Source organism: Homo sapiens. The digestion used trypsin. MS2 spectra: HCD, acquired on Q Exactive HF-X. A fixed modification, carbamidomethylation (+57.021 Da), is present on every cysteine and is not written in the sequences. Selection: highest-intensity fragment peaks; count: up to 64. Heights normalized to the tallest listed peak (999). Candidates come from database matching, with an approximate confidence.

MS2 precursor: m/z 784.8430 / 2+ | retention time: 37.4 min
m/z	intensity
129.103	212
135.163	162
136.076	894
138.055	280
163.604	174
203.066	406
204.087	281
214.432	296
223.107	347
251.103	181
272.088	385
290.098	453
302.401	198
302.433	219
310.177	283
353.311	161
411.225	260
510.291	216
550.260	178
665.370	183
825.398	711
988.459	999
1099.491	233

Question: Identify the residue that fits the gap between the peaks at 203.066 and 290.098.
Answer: That is a gap of 87.032, so it matches serine (S) (residue mass 87.032).

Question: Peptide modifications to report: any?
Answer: No, there is none to report.

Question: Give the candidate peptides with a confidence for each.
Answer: {"SDSYQYGEEVTYK": "secure"}

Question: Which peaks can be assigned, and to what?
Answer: 129.103 [y1-H2O] | 136.076 [immonium Y] | 203.066 [b2] | 223.107 [internal-SY-CO] | 251.103 [internal-SY] | 272.088 [b3-H2O] | 290.098 [b3] | 310.177 [y2] | 411.225 [y3] | 510.291 [y4] | 825.398 [y7] | 988.459 [y8] | 1099.491 [y9-NH3]

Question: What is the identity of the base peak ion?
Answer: The m/z 988.459 peak is y8, meaning the last 8 residues (YGEEVTYK), charge 1+.